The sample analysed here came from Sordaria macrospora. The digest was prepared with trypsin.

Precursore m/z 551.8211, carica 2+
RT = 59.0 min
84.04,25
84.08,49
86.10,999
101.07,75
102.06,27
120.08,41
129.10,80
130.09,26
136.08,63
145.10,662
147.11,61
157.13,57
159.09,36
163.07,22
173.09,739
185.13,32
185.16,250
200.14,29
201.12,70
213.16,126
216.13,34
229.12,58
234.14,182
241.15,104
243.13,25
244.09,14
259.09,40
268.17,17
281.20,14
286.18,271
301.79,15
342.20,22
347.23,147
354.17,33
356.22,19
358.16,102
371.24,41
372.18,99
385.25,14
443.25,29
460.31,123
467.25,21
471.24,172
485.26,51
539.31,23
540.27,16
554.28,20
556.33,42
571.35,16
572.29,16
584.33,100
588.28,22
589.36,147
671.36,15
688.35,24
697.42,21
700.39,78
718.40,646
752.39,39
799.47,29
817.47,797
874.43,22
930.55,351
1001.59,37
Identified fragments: y1 = 147.11 | y2 = 234.14 | y3 = 347.23 | y4 = 460.31 | y5 = 589.36 | y6 = 718.40 | y7 = 817.47 | y8 = 930.55 | y9 = 1001.59 | b2 = 173.09 | b3 = 286.18 | b4 = 385.25 | y1-H2O = 129.10 | y1-NH3 = 130.09 | y2-H2O = 216.13 | y5-H2O = 571.35 | y6-H2O = 700.39 | b3-H2O = 268.17 | a2 = 145.10 | int(AI-CO) = 157.13 | int(AI) = 185.13 | int(IV-CO) = 185.16 | int(LS) = 201.12 | int(IV) = 213.16 | int(VE) = 229.12 | int(EL) = 243.13 | int(EE) = 259.09 | int(IVE) = 342.20 | int(EEL-H2O) = 354.17 | int(ELL) = 356.22 | int(VEE) = 358.16 | int(EEL) = 372.18 | int(ELLS) = 443.25 | int(IVEE) = 471.24 | int(EELL) = 485.26 | immonium E-H2O = 84.04 | immonium K-NH3 = 84.08 | immonium L/I = 86.10 | immonium E = 102.06
Candidates, best first:
* TAIVEELLSK 99%
PTMs: none; Precursor neutral mass: 1101.628 Da; Residues the ladder does not order: none